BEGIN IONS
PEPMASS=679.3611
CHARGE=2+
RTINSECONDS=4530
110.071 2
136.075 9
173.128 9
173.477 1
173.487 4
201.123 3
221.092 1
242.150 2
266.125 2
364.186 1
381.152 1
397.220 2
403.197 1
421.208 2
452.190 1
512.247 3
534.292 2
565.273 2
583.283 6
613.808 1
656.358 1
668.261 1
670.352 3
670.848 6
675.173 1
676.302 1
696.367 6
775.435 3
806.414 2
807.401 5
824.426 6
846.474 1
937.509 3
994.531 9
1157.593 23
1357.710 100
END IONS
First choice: SLYGIQIADHQL
Chance of being right: 0.99
Modifications: none | Elemental formula: C61H96N16O19 | Monoisotopic mass: 1356.7038 Da | Precursor error: +2.9 ppm | Intensity explained: 96% | Residues whose order the peaks leave open: S1-L2, H10-Q11
Fragment ions: immonium H (110.071) | immonium Y (136.075) | a2 (173.128) | b2 (201.123) | int. YG (221.092) | y2-H2O (242.150) | int. HQ (266.125) | b3 (364.186) | int. DHQ (381.152) | y3 (397.220) | b4-H2O (403.197) | b4 (421.208) | int. ADHQ (452.190) | y4 (512.247) | b5 (534.292) | y5-H2O (565.273) | y5 (583.283) | b11++ (613.808) | precursor-H2O++ (670.352) | precursor-NH3++ (670.848) | y6 (696.367) | b7 (775.435) | y7-H2O (806.414) | y7-NH3 (807.401) | y7 (824.426) | b8 (846.474) | y8 (937.509) | y9 (994.531) | y10 (1157.593) | precursor (1357.710)

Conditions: Sample source (organism): Homo sapiens. The peptides were measured without protease digestion. Data acquired on Orbitrap Fusion.